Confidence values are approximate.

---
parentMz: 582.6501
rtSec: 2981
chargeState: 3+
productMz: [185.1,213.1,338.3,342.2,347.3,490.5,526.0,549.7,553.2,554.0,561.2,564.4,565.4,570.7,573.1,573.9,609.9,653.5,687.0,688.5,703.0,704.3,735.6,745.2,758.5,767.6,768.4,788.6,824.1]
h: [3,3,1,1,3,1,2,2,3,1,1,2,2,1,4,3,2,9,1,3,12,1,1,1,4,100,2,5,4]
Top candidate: VIEVSIPVKM(+15.99)DDGSIK, 90%
Molecular formula: C76H132N18O26S
Matched intensity: 79%
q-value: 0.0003
Fragment ions: y3 (347.3); y10(2+) (553.2); y12(2+) (653.5); y13(2+) (703.0); y14(2+) (767.6); y15(2+) (824.1); b2 (213.1); y14-H2O(2+) (758.5); a2 (185.1)

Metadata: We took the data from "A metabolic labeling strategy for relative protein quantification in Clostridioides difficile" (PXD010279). Sample from Clostridioides difficile 630. Cleaved with trypsin. Mass spectrometer: LTQ Orbitrap Velos. Fragmentation method: CID. Fragment tolerance: 0.5 m/z.